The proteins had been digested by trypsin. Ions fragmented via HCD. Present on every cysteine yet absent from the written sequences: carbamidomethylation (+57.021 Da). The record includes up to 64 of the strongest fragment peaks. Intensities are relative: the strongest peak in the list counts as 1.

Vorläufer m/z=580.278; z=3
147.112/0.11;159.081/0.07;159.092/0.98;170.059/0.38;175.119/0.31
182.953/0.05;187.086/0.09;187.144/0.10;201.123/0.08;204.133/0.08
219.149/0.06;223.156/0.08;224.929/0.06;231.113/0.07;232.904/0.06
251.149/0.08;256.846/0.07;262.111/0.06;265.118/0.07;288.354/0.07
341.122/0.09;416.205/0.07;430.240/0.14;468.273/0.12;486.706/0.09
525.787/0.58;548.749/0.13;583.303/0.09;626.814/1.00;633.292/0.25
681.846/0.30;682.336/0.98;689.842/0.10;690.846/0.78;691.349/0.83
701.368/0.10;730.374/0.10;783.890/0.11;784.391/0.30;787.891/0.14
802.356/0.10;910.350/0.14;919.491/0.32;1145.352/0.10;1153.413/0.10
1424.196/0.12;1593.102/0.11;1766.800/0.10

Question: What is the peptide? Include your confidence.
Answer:
1) GDWQSDDRYQTLVR, 99%

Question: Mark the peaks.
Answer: 626.814 is y10++ | 159.092 is imm W | 682.336 is y11-NH3++ | 691.349 is y11++ M+1 | 690.846 is y11++ | 525.787 is y8++ | 175.119 is y1 | 681.846 is y11-H2O++ | 468.273 is y7++ | 783.890 is y12++ | 583.303 is y9++ | 341.122 is b3-H2O

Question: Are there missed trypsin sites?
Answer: 1, C-terminal to R8.